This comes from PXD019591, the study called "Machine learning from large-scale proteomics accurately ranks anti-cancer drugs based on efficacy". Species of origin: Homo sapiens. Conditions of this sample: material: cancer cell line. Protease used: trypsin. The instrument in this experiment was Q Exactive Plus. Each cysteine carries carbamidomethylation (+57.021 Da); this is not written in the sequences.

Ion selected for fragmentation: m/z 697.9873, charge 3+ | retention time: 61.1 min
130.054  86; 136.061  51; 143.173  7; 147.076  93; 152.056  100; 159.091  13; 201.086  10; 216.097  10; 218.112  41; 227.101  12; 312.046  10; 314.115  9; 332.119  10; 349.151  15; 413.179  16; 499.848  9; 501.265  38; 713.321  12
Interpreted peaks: 147.076 is y1 | 218.112 is y2 | 501.265 is b5 | 413.179 is internal PEW | 349.151 is y3 | 159.091 is imm W | 713.321 is internal PEWTAQ | 201.086 is y2-NH3
Putative IDs:
- ISQTAPEWTAQAMEAQMAQ	0.60
Neutral mass: 2090.940 Da